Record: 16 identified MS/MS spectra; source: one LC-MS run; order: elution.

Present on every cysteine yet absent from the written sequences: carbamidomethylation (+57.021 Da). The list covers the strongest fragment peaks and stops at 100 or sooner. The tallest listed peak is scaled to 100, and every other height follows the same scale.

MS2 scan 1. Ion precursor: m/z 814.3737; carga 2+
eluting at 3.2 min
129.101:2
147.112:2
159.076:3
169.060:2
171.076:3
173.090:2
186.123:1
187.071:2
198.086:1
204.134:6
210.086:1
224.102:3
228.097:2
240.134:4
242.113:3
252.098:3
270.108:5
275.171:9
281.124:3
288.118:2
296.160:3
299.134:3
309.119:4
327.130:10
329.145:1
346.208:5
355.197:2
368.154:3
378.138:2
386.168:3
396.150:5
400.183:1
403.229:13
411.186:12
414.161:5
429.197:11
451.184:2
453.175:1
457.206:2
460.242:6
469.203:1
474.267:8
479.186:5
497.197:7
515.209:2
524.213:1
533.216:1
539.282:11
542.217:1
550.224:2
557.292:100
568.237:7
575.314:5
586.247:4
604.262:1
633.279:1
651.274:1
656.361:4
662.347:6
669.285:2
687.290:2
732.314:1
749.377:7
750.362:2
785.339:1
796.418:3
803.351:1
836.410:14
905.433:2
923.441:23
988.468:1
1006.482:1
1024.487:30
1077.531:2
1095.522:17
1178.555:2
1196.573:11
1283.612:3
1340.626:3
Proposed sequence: EGTGSTATSSSSTAGAAGK
Reliability: firm, 99%
Modifications: none; Elemental formula: C62H106N20O31; Monoisotopic mass: 1626.7333 Da; Cleavages seen: 17 of 18
Assigned peaks:
129.101  y1-H2O
147.112  y1
159.076  a2
169.060  b2-H2O
173.090  TA internal
186.123  y2-H2O
187.071  b2
204.134  y2
270.108  b3-H2O
275.171  y3
288.118  b3
327.130  b4-H2O
346.208  y4
403.229  y5
414.161  b5-H2O
474.267  y6
515.209  b6-H2O
533.216  b6
575.314  y7
586.247  b7-H2O
604.262  b7
662.347  y8
687.290  b8-H2O
749.377  y9
836.410  y10
905.433  y11-H2O
923.441  y11
1006.482  y12-H2O
1024.487  y12
1095.522  y13
1178.555  y14-H2O
1196.573  y14
1283.612  y15
1340.626  y16

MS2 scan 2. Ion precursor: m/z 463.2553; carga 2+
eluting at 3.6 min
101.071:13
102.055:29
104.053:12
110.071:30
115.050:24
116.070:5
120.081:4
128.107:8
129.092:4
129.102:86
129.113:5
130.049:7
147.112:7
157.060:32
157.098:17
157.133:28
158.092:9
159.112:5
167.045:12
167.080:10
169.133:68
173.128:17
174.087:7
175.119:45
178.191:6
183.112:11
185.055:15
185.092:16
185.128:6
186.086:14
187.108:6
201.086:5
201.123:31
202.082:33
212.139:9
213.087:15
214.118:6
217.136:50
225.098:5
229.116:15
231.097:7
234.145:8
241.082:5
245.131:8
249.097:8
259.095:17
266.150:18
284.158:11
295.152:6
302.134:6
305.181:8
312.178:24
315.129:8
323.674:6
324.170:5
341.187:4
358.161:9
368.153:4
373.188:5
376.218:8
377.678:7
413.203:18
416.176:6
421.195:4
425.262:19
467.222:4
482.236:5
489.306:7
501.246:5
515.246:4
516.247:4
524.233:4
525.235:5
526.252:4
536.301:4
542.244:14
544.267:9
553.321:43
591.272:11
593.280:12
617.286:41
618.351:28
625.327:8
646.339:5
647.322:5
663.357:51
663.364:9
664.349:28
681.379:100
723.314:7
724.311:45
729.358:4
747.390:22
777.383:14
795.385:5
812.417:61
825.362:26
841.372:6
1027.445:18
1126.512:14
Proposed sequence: LMQQLHR
Reliability: firm, 99%
Modifications: none; Elemental formula: C39H68N14O10S; Monoisotopic mass: 924.4964 Da; Cleavages seen: 6 of 6
Assigned peaks:
101.071  Imm-Q
104.053  Imm-M
110.071  Imm-H
129.113  Imm-R
158.092  y1-NH3
175.119  y1
217.136  a2
245.131  b2
295.152  y2-NH3
312.178  y2
341.187  y5^2
373.188  b3
425.262  y3
501.246  b4
536.301  y4-NH3
553.321  y4
664.349  y5-NH3
681.379  y5
795.385  y6-NH3
812.417  y6

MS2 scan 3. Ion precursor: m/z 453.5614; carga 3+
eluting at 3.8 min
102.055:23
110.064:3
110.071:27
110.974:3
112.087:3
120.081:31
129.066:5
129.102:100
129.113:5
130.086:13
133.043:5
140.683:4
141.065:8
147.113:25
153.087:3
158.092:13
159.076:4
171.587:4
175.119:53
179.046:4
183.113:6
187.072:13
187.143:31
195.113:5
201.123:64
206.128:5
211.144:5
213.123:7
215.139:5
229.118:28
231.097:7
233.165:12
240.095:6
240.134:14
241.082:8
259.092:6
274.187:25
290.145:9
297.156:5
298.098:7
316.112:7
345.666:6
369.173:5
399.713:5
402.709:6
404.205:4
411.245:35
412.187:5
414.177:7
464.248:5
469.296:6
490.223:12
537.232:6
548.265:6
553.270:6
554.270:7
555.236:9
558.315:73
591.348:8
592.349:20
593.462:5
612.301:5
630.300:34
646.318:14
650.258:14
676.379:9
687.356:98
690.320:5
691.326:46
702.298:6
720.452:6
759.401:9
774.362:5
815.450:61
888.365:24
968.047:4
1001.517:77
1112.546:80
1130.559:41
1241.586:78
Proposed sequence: VEEGEKEFHVR
Reliability: firm, 99%
Modifications: none; Elemental formula: C59H91N17O20; Monoisotopic mass: 1357.6626 Da; Cleavages seen: 9 of 10
Assigned peaks:
102.055  Imm-E
110.071  Imm-H
112.087  Imm-R-NH3
120.081  Imm-F
129.113  Imm-R
158.092  y1-NH3
159.076  EG-CO internal
175.119  y1
187.072  EG internal
201.123  a2
206.128  y3^2
229.118  b2
231.097  EE-CO internal
241.082  EE-H2O internal
259.092  EE internal
274.187  y2
316.112  EEG internal
399.713  y6-NH3^2
411.245  y3
414.177  EFH internal
558.315  y4
630.300  y10^2
687.356  y5
815.450  y6
1001.517  y8
1112.546  y9-H2O
1130.559  y9
1241.586  y10-H2O

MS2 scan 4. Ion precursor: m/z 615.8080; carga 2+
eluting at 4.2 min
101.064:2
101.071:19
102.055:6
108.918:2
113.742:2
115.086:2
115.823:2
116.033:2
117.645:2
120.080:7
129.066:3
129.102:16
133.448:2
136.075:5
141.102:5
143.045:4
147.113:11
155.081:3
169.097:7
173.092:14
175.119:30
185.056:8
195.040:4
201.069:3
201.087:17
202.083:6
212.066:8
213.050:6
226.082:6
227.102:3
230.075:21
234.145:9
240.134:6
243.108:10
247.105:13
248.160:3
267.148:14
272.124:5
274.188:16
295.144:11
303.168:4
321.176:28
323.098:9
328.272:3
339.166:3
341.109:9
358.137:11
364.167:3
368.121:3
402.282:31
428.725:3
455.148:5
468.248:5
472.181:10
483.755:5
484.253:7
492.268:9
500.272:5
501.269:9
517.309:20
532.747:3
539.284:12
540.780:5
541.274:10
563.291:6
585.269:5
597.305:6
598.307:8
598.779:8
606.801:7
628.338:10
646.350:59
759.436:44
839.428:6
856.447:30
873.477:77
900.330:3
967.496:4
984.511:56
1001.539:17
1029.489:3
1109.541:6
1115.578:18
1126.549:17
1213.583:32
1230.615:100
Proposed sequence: DNQNLEDKVR
Reliability: firm, 99%
Modifications: none; Elemental formula: C49H83N17O20; Monoisotopic mass: 1229.6000 Da; Cleavages seen: 9 of 9
Assigned peaks:
101.071  Imm-Q
102.055  Imm-E
175.119  y1
202.083  a2
212.066  b2-H2O
213.050  b2-NH3
230.075  b2
243.108  NQ internal
274.188  y2
341.109  b3-NH3
358.137  b3
402.282  y3
428.725  y7-NH3^2
455.148  b4-NH3
472.181  b4
492.268  y8-H2O^2
501.269  y8^2
517.309  y4
585.269  b5
606.801  precursor-H2O^2
628.338  y5-H2O
646.350  y5
759.436  y6
856.447  y7-NH3
873.477  y7
984.511  y8-NH3
1001.539  y8
1115.578  y9
1230.615  precursor

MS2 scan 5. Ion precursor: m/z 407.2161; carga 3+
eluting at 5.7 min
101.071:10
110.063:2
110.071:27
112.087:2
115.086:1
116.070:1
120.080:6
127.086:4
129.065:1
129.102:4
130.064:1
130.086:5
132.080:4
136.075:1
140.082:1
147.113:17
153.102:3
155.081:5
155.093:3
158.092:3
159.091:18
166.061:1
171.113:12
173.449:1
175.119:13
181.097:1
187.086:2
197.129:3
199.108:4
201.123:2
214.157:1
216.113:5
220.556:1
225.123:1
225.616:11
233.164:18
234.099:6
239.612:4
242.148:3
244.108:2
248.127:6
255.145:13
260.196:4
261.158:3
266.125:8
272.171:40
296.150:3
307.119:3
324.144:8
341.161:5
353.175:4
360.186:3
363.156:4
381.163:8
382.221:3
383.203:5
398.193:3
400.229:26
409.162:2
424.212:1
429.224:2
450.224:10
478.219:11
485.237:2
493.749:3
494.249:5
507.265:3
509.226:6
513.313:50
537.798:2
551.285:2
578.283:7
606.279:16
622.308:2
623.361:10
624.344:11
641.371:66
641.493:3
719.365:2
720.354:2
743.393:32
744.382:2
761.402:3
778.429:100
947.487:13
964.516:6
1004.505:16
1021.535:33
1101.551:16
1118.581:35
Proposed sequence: TPGWHQLQPR
Reliability: firm, 99%
Modifications: none; Elemental formula: C55H82N18O14; Monoisotopic mass: 1218.6258 Da; Cleavages seen: 9 of 9
Assigned peaks:
101.071  Imm-Q
110.071  Imm-H
112.087  Imm-R-NH3
127.086  PG-CO internal
155.081  PG internal
158.092  y1-NH3
159.091  Imm-W
171.113  a2
175.119  y1
181.097  b2-H2O
199.108  b2
216.113  GW-CO internal
242.148  QL internal
244.108  GW internal
255.145  y2-NH3
266.125  HQ internal
272.171  y2
296.150  WH-CO internal
324.144  WH internal
341.161  PGW internal
381.163  GWH internal
382.221  y3-H2O
383.203  y3-NH3
400.229  y3
478.219  PGWH internal
507.265  HQLQ internal
509.226  GWHQ internal
513.313  y4
551.285  y9-NH3^2
606.279  PGWHQ internal
624.344  y5-NH3
641.371  y5
719.365  PGWHQL internal
761.402  y6-NH3
778.429  y6
947.487  y7-NH3
964.516  y7
1004.505  y8-NH3
1021.535  y8
1101.551  y9-NH3
1118.581  y9

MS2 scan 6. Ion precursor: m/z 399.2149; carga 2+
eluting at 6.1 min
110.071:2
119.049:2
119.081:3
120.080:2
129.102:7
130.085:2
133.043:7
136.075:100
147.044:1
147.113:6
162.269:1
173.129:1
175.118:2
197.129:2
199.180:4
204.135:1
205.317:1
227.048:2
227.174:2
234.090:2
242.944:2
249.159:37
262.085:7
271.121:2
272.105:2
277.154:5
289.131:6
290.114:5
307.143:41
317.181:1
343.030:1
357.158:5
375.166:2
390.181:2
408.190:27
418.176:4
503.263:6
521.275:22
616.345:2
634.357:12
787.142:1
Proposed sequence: YIMTAAK
Reliability: good, 85%
Other possibilities: other, speculative, 15%
Modifications: none; Elemental formula: C36H60N8O10S; Monoisotopic mass: 796.4153 Da; Cleavages seen: 4 of 6
Assigned peaks:
129.102  y1-H2O
130.085  y1-NH3
136.075  Imm-Y
147.113  y1
249.159  a2
277.154  b2
375.166  MTAA internal
390.181  b3-H2O
408.190  b3
503.263  y5-H2O
521.275  y5
616.345  y6-H2O
634.357  y6

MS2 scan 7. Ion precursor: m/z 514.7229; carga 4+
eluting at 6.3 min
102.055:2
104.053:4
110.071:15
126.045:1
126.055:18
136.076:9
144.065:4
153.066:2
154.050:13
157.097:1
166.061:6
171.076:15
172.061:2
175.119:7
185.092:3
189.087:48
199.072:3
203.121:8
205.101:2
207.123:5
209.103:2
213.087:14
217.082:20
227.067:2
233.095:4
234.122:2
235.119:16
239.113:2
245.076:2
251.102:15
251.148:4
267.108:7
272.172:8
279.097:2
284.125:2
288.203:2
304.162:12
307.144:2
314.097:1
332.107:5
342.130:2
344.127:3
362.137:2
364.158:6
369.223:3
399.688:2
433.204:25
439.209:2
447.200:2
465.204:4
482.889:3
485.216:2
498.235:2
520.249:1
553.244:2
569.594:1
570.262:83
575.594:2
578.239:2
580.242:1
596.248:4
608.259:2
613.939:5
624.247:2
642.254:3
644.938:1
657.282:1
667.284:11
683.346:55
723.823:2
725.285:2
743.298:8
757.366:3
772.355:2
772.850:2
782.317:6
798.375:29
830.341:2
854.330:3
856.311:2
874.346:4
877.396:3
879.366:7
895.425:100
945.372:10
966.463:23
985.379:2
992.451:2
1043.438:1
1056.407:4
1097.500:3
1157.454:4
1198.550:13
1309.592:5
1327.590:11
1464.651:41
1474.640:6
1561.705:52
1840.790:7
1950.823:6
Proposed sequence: SEDYPHETMAPDIHEER
Reliability: firm, 99%
Modifications: none; Elemental formula: C86H126N24O33S; Monoisotopic mass: 2054.8640 Da; Cleavages seen: 15 of 16
Assigned peaks:
102.055  Imm-E
104.053  Imm-M
110.071  Imm-H
136.076  Imm-Y
175.119  y1
185.092  PD-CO internal
189.087  a2
199.072  b2-H2O
205.101  TM-CO internal
207.123  PH-CO internal
213.087  PD internal
217.082  b2
227.067  ED-H2O internal
233.095  TM internal
235.119  PH internal
239.113  HE-CO internal
245.076  ED internal
251.102  DY-CO internal
251.148  IH internal
267.108  HE internal
279.097  DY internal
284.125  APD internal
304.162  y2
314.097  b3-H2O
332.107  b3
344.127  ETM-H2O internal
362.137  ETM internal
364.158  PHE internal
399.688  y6^2
433.204  y3
439.209  y7-H2O^2
570.262  y4
575.594  y14^3
596.248  PHETM internal
613.939  y15^3
667.284  PHETMA internal
683.346  y5
723.823  y12-H2O^2
772.355  y13-H2O^2
772.850  y13-NH3^2
798.375  y6
895.425  y7
966.463  y8
1097.500  y9
1198.550  y10
1309.592  y11-H2O
1327.590  y11
1464.651  y12
1561.705  y13
1950.823  y16-H2O

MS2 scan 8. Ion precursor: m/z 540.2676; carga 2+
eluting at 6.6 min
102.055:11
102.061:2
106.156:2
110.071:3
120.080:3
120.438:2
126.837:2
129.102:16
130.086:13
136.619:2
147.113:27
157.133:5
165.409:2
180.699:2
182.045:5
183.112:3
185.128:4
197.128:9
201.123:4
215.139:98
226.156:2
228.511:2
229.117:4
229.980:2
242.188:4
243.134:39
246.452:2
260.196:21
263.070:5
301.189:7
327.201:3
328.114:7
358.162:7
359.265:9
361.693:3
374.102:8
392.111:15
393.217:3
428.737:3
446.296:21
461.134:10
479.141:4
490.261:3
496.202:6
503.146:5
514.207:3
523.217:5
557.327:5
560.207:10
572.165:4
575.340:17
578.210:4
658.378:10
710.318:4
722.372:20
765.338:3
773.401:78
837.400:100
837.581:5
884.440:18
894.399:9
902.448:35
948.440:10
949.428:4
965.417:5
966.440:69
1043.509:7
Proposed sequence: LEDM[+15.9949]ESVLK
Reliability: firm, 99%
Modifications: oxidation on M4; Elemental formula: C45H78N10O18S; Monoisotopic mass: 1078.5216 Da; Cleavages seen: 8 of 8
Assigned peaks:
102.055  Imm-E
129.102  y1-H2O
130.086  y1-NH3
147.113  y1
215.139  a2
242.188  y2-H2O
243.134  b2
260.196  y2
263.070  DM[+15.9949] internal
358.162  b3
359.265  y3
361.693  y6^2
374.102  EDM[+15.9949]-H2O internal
392.111  EDM[+15.9949] internal
446.296  y4
479.141  DM[+15.9949]ES internal
557.327  y5-H2O
575.340  y5
658.378  y6-CH4SO
722.372  y6
773.401  y7-CH4SO
837.400  y7
902.448  y8-CH4SO
948.440  y8-H2O
949.428  y8-NH3
966.440  y8

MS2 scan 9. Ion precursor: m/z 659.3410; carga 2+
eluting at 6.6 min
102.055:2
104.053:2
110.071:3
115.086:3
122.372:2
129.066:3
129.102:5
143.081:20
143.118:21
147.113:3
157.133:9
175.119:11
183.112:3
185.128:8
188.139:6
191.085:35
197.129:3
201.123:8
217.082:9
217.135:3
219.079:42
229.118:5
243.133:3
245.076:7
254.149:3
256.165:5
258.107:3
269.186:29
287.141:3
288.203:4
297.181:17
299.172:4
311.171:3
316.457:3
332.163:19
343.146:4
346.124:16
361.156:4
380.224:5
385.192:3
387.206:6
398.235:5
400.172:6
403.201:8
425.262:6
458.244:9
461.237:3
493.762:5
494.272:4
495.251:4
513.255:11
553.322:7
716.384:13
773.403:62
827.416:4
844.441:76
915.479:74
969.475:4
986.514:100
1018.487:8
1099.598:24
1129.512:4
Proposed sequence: SMIAAAGYQHIR
Reliability: firm, 99%
Modifications: none; Elemental formula: C57H92N18O16S; Monoisotopic mass: 1316.6659 Da; Cleavages seen: 10 of 11
Assigned peaks:
104.053  Imm-M
110.071  Imm-H
115.086  AA-CO internal
129.066  AG internal
143.081  AA internal
157.133  IA-CO internal
175.119  y1
185.128  IA internal
191.085  a2
219.079  b2
256.165  IAA internal
288.203  y2
332.163  b3
385.192  b4-H2O
387.206  y6^2
403.201  b4
425.262  y3
458.244  y8^2
493.762  y9^2
553.322  y4
716.384  y5
773.403  y6
827.416  y7-NH3
844.441  y7
915.479  y8
986.514  y9
1099.598  y10

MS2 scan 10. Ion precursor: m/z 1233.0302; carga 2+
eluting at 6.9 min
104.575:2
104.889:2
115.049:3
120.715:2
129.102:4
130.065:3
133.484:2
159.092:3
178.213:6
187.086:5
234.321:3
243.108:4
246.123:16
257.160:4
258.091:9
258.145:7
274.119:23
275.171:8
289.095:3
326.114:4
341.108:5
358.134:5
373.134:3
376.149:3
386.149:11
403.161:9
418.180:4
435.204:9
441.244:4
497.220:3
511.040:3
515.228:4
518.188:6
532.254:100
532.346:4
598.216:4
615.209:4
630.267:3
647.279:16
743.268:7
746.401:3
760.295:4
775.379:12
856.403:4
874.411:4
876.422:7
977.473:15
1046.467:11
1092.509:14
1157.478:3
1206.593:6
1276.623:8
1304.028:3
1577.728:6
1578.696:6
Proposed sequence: SWEDNQQGDEALDTTKDPCQK
Reliability: firm, 99%
Modifications: only the fixed ones; Elemental formula: C100H153N29O42S; Monoisotopic mass: 2464.0449 Da; Cleavages seen: 14 of 20
Assigned peaks:
129.102  y1-H2O
159.092  Imm-W
243.108  NQ internal
246.123  a2
257.160  y2-H2O
258.091  PC internal
258.145  y2-NH3
274.119  b2
275.171  y2
289.095  CQ internal
358.134  DNQ internal
373.134  GDEA internal
386.149  PCQ internal
403.161  b3
418.180  y3-NH3
435.204  y3
515.228  y4-NH3
518.188  b4
532.254  y4
615.209  b5-NH3
630.267  y5-NH3
647.279  y5
743.268  b6-NH3
760.295  b6
775.379  y6
876.422  y7
977.473  y8
1092.509  y9
1276.623  y11
1577.728  y14

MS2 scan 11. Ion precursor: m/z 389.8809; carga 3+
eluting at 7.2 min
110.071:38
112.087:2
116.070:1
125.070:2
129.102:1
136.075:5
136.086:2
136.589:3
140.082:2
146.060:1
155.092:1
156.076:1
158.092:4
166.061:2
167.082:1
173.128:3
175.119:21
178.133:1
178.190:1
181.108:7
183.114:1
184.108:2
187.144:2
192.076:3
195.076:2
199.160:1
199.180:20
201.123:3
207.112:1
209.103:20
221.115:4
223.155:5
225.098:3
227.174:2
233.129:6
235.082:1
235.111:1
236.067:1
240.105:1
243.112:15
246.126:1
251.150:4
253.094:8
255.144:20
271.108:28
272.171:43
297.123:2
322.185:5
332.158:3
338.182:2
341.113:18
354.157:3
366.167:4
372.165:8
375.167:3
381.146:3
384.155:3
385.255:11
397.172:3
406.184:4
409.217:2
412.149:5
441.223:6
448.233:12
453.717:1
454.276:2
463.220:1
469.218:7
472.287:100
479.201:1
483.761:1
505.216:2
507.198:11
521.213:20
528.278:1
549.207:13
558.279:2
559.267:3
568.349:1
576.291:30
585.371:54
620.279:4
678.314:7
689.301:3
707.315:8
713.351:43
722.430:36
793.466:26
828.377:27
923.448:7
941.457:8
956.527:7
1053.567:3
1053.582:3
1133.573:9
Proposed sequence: NPYAHISIPR
Reliability: firm, 99%
Modifications: none; Elemental formula: C53H82N16O14; Monoisotopic mass: 1166.6196 Da; Cleavages seen: 9 of 9
Assigned peaks:
110.071  Imm-H
112.087  Imm-R-NH3
136.075  Imm-Y
136.589  y2^2
158.092  y1-NH3
173.128  IS-CO internal
175.119  y1
181.108  AH-CO internal
183.114  IS-H2O internal
184.108  a2
195.076  b2-NH3
201.123  IS internal
209.103  AH internal
223.155  HI-CO internal
251.150  HI internal
255.144  y2-NH3
272.171  y2
322.185  AHI internal
332.158  PYA internal
338.182  HIS internal
372.165  YAH internal
375.167  b3
385.255  y3
409.217  AHIS internal
454.276  y4-H2O
469.218  PYAH internal
472.287  y4
568.349  y5-NH3
585.371  y5
722.430  y6
793.466  y7
956.527  y8
1053.582  y9

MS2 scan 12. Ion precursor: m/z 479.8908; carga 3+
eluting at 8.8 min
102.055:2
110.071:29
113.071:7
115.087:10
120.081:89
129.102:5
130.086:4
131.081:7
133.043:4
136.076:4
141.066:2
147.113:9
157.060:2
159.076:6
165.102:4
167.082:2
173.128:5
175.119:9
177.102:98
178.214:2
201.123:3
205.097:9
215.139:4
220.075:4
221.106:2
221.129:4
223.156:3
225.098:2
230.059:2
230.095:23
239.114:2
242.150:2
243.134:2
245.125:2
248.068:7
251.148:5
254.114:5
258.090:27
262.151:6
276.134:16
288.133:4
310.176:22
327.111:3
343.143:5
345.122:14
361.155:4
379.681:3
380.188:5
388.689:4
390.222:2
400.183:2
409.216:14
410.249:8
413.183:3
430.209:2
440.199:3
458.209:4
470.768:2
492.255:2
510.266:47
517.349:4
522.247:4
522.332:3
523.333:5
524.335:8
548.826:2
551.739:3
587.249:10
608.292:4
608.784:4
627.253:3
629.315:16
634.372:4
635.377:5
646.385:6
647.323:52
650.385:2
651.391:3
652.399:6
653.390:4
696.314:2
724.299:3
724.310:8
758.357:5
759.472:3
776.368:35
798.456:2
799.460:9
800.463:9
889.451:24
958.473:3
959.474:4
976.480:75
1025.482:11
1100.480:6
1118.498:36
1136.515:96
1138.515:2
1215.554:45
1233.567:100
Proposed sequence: GFPCSLEHTFSR
Reliability: firm, 99%
Modifications: only the fixed ones; Elemental formula: C63H92N18O19S; Monoisotopic mass: 1436.6507 Da; Cleavages seen: 10 of 11
Assigned peaks:
102.055  Imm-E
110.071  Imm-H
120.081  Imm-F
133.043  Imm-C(cam)
173.128  SL-CO internal
175.119  y1
177.102  a2
201.123  SL internal
205.097  b2
215.139  LE-CO internal
220.075  CS-CO internal
230.059  CS-H2O internal
230.095  PC-CO internal
239.114  HT internal
243.134  LE internal
245.125  y2-NH3
248.068  CS internal
258.090  PC internal
262.151  y2
327.111  PCS-H2O internal
343.143  CSL-H2O internal
345.122  PCS internal
361.155  CSL internal
379.681  y6-H2O^2
388.689  y6^2
409.216  y3
458.209  PCSL internal
492.255  y4-H2O
510.266  y4
587.249  PCSLE internal
629.315  y5-H2O
647.323  y5
724.310  PCSLEH internal
758.357  y6-H2O
776.368  y6
889.451  y7
958.473  y8-H2O
959.474  y8-H2O 13C
976.480  y8
1118.498  y9-H2O
1136.515  y9
1215.554  y10-H2O
1233.567  y10

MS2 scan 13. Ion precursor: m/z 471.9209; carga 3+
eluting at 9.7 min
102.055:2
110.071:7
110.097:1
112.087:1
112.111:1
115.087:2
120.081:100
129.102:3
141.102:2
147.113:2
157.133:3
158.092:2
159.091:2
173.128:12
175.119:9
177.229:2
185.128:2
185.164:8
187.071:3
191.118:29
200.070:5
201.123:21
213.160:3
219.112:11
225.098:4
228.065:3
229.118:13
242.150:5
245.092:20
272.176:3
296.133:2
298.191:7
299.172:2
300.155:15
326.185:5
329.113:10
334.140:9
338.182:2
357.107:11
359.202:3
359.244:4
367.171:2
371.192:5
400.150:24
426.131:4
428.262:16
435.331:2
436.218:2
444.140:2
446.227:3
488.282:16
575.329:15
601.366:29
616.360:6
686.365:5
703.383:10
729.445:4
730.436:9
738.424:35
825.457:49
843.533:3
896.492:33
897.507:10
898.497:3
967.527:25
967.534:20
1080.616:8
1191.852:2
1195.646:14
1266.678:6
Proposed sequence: FADLAASHLEAIR
Reliability: firm, 99%
Modifications: none; Elemental formula: C63H100N18O19; Monoisotopic mass: 1412.7412 Da; Cleavages seen: 10 of 12
Assigned peaks:
102.055  Imm-E
110.071  Imm-H
112.087  Imm-R-NH3
120.081  Imm-F
157.133  LA-CO internal
158.092  y1-NH3
175.119  y1
185.128  LA internal
187.071  AD internal
191.118  a2
201.123  DL-CO internal
219.112  b2
225.098  SH internal
229.118  DL internal
296.133  ASH internal
300.155  ADL internal
334.140  b3
338.182  SHL internal
367.171  AASH internal
371.192  ADLA internal
488.282  y4
601.366  y5
738.424  y6
825.457  y7
896.492  y8
967.534  y9
1080.616  y10
1195.646  y11
1266.678  y12

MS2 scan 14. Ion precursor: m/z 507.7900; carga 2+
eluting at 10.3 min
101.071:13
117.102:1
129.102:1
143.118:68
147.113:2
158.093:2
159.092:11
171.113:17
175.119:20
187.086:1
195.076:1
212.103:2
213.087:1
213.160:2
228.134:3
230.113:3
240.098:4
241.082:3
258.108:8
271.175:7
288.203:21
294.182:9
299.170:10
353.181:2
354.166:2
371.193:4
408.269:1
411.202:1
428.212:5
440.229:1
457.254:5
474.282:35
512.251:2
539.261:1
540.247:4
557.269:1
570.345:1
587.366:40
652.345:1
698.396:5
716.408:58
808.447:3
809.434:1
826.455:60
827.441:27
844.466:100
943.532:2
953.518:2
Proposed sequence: AVQELWLR
Reliability: firm, 99%
Modifications: none; Elemental formula: C47H75N13O12; Monoisotopic mass: 1013.5658 Da; Cleavages seen: 7 of 7
Assigned peaks:
101.071  Imm-Q
143.118  a2
158.093  y1-NH3
159.092  Imm-W
171.113  b2
175.119  y1
228.134  VQ internal
230.113  QE-CO internal
240.098  QE-H2O internal
258.108  QE internal
271.175  a3
288.203  y2
299.170  b3
353.181  QEL-H2O internal
371.193  QEL internal
428.212  b4
457.254  y3-NH3
474.282  y3
557.269  QELW internal
587.366  y4
698.396  y5-H2O
716.408  y5
826.455  y6-H2O
827.441  y6-NH3
844.466  y6
943.532  y7

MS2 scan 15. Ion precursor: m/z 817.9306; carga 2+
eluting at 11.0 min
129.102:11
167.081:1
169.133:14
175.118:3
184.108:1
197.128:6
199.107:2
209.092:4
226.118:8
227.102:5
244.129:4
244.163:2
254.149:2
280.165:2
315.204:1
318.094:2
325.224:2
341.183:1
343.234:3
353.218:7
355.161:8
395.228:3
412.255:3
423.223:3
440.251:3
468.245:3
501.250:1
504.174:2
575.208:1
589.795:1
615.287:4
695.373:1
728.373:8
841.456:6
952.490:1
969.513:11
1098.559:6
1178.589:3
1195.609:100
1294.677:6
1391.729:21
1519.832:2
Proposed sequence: DKPVPEQILNYYR
Reliability: firm, 99%
Modifications: none; Elemental formula: C75H115N19O22; Monoisotopic mass: 1633.8464 Da; Cleavages seen: 11 of 12
Assigned peaks:
169.133  PV-CO internal
175.118  y1
197.128  PV internal
226.118  b2-H2O
227.102  b2-NH3
244.129  b2
325.224  KPV internal
341.183  b3
355.161  PEQ internal
412.255  a4
423.223  b4-NH3
440.251  b4
468.245  PEQI internal
501.250  y3
589.795  y9-NH3^2
615.287  y4
695.373  PEQILN internal
728.373  y5
841.456  y6
952.490  y7-NH3
969.513  y7
1098.559  y8
1178.589  y9-NH3
1195.609  y9
1294.677  y10
1391.729  y11
1519.832  y12

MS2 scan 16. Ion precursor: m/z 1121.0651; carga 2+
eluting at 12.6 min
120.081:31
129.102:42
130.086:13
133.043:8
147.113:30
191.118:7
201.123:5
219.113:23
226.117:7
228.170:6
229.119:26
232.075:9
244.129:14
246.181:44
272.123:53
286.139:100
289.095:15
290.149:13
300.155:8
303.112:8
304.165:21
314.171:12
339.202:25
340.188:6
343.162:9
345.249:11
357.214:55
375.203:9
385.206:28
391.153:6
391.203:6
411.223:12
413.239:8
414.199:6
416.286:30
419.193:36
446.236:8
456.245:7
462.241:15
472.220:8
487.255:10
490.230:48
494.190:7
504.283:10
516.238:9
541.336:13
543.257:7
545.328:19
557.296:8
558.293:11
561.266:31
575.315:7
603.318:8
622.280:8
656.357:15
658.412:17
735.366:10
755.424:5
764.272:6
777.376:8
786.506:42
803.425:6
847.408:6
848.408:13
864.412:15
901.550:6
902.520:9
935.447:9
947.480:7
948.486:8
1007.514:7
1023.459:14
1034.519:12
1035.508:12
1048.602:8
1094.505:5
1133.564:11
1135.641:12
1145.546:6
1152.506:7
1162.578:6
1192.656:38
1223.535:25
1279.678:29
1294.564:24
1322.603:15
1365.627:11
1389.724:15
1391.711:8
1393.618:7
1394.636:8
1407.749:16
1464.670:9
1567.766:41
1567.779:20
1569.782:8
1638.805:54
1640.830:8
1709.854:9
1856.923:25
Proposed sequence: IDGVFAACQSGSFDKLEAVVK
Reliability: firm, 99%
Modifications: only the fixed ones; Elemental formula: C99H157N25O32S; Monoisotopic mass: 2240.1147 Da; Cleavages seen: 18 of 20
Assigned peaks:
120.081  Imm-F
129.102  y1-H2O
130.086  y1-NH3
133.043  Imm-C(cam)
147.113  y1
201.123  a2
228.170  y2-H2O
229.119  b2
246.181  y2
272.123  DGV internal
286.139  b3
290.149  FAA internal
300.155  EAV internal
303.112  AAC internal
304.165  GVF internal
314.171  LEA internal
345.249  y3
357.214  a4
375.203  GVFA internal
385.206  b4
413.239  LEAV internal
416.286  y4
419.193  DGVF internal
504.283  FDKL internal
545.328  y5
575.315  a6
603.318  b6
658.412  y6
786.506  y7
1048.602  y9
1135.641  y10
1192.656  y11
1279.678  y12
1389.724  y13-H2O
1407.749  y13
1567.779  y14
1638.805  y15
1709.854  y16
1856.923  y17

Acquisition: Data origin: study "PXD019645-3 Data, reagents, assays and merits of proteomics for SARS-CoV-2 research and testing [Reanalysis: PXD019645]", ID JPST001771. The study provides deep proteomes of cell line models used in SARS-CoV-2 research (Calu-3, Caco-2, ACE2-transfected A549, Vero E6) and follows proteome changes upon SARS-CoV-2 infection of Vero E6 cells. It also builds spectral libraries for DIA and PRM assays of viral proteins. Sample conditions: material: cells. The protein sample was treated with trypsin for digestion. Which instrument? Orbitrap Fusion Lumos.